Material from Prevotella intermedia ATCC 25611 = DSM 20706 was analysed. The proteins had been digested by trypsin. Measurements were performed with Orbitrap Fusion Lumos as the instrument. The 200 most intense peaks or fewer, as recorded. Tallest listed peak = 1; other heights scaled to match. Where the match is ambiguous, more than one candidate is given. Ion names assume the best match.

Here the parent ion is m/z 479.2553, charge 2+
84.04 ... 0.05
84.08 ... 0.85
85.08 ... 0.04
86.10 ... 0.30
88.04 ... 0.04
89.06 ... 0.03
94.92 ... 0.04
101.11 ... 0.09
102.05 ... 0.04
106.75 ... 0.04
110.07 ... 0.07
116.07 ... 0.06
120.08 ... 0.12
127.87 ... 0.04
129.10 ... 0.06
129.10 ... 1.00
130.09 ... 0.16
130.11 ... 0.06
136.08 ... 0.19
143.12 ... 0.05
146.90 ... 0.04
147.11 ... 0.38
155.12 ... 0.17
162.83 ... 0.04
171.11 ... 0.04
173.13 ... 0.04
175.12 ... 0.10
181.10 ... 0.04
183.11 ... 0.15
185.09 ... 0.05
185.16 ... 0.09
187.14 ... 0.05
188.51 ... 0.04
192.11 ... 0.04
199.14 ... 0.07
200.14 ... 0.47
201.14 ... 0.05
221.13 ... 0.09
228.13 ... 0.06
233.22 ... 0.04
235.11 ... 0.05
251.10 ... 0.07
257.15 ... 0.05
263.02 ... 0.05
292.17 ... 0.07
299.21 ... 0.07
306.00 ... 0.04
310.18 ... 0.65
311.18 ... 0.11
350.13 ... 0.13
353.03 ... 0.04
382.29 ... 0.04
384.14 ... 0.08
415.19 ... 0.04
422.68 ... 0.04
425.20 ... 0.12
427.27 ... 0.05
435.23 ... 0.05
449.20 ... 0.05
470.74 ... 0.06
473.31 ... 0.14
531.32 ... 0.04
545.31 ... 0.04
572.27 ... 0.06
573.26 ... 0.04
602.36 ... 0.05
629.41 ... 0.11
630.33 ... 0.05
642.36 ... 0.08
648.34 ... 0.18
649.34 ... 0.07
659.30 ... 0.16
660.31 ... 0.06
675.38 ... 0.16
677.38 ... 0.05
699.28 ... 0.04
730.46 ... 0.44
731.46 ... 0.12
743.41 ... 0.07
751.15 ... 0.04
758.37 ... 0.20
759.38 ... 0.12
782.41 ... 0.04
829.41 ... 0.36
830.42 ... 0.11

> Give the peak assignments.
147.11 → y1
310.18 → y2
425.20 → y3
572.27 → y4
659.30 → y5
758.37 → y6
829.41 → y7
200.14 → b2
299.21 → b3
648.34 → b6
129.10 → y1-18
130.09 → y1-17
292.17 → y2-18
183.11 → b2-17
630.33 → b6-18
101.11 → a1
470.74 → prec-17^2
350.13 → int. SFD
449.20 → int. VSFD
84.08 → K-17 immonium
88.04 → D immonium
120.08 → F immonium
136.08 → Y immonium
85.08 → K-17 immonium+i
130.11 → y1-18+i
201.14 → b2+i
311.18 → y2+i
649.34 → b6+i
660.31 → y5+i
759.38 → y6+i
830.42 → y7+i

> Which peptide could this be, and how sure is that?
KAVSFDYK
Conf.: confident
Lower-ranked matches: none found

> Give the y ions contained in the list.
y1, y2, y3, y4, y5, y6 and y7.

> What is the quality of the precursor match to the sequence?
The theoretical value, m/z 479.2556, yields a relative error of -0.7 ppm.